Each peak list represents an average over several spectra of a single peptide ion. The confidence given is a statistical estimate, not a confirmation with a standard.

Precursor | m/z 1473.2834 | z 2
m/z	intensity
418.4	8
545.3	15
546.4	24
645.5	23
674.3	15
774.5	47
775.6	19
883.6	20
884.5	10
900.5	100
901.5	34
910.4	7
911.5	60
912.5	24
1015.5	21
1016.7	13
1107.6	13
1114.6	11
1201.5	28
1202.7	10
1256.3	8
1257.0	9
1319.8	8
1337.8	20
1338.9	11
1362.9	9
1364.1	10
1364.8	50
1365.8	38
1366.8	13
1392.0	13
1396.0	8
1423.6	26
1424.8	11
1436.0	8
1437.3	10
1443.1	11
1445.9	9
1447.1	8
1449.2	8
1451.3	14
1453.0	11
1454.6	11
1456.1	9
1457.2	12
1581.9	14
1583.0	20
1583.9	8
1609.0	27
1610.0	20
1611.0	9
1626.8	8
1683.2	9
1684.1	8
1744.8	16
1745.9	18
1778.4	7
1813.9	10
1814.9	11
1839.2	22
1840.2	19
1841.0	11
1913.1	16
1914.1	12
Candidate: (itraq8)-IQVEHPVTEMIYSVDLIEEQIR (99%)
Theoretical neutral mass: 2944.5523 Da
Share of listed intensity explained: 56%
Bonds covered: 14 of 21
Source protein: Biotin carboxylase, chloroplastic (CAC2, O04983)
Organism: Arabidopsis thaliana
Peak assignments: b1 at 418.4, y4 at 545.3, b2 at 546.4, b3 at 645.5, y5 at 674.3, b4 at 774.5, b4 13C at 775.6, y7 at 900.5, y7 13C at 901.5, b5 at 911.5, b5 13C at 912.5, y8 at 1015.5, y8 13C at 1016.7, b7 at 1107.6, y9 at 1114.6, b9-H2O at 1319.8, b9 at 1337.8, b9 13C at 1338.9, y11 at 1364.8, y11 13C at 1365.8, b11 at 1581.9, b12 at 1744.8, b12 13C at 1745.9, b13-H2O at 1813.9, b14-H2O at 1913.1

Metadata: The sample analysed here came from Arabidopsis thaliana. Dissociation method: CID. The fragment scans are low resolution (about ±0.5 m/z).